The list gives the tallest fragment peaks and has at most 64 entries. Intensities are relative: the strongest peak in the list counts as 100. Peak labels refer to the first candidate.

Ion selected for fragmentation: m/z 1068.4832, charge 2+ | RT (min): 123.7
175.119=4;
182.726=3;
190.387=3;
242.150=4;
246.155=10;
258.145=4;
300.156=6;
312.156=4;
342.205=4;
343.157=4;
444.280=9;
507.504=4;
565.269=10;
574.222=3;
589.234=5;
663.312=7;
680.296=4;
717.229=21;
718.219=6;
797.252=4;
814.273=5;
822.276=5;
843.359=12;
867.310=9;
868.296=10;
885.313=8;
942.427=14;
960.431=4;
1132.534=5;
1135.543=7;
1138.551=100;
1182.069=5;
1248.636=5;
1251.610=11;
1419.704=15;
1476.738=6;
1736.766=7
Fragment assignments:
| m/z | ion |
|---|---|
| 175.119 | y1 +R |
| 246.155 | y2 +A |
| 565.269 | y5 +FGD |
| 680.296 | y6 +D |
| 843.359 | y7 +Y |
| 942.427 | y8 +V |
| 1138.551 | y10 +PV |
| 1419.704 | y13 +PAL |
| 1476.738 | y14 +G |
| 717.229 | b6 |
| 814.273 | b7 +P |
| 885.313 | b8 +A |
| 797.252 | b7-NH3 |
| 867.310 | b8-H2O |
| 868.296 | b8-NH3 |
Possible sequences:
#1 C(cam)WTDN(-nh3)GPALPVVYDFGDAR	likely
Neutral mass: 2134.952 Da

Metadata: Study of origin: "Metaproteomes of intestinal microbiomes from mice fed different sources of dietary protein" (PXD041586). Conditions of this sample: strain: C57BL/6J; material: feces; treatment: 20% casein protein diet. The proteins had been digested by trypsin. Fragmentation was carried out by HCD, with Q Exactive HF as the instrument.